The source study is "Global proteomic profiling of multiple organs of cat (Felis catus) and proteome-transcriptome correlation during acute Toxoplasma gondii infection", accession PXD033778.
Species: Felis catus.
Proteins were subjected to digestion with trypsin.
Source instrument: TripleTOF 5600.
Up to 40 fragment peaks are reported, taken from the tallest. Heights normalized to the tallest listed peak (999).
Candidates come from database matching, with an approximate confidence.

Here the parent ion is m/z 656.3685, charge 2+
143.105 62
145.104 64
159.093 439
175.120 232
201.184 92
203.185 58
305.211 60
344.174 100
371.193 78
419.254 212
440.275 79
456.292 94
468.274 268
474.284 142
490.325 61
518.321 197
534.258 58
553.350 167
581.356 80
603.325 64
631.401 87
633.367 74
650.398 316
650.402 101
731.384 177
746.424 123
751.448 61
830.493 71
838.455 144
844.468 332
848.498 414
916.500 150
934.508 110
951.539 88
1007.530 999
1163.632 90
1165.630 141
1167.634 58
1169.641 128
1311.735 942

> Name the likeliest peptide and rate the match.
(+304.21)-YIQELWR
Certainty: 99%

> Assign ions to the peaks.
175.120 (y1) | 474.284 (y3) | 603.325 (y4) | 731.384 (y5) | 844.468 (y6) | 468.274 (b1) | 581.356 (b2) | 838.455 (b4) | 951.539 (b5) | 344.174 (y2-NH3) | 934.508 (b5-NH3) | 440.275 (a1) | 1311.735 (parent) | 371.193 (internal-IQE) | 159.093 (imm(W)) | 305.211 (tag ion)

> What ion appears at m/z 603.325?
The ion at m/z 603.325 is y4, corresponding to the last 4 residues (ELWR), charge 1+.

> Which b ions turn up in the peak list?
b1, b2, b4 and b5.

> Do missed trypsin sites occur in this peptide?
None present.

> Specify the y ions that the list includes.
y1, y3, y4, y5 and y6.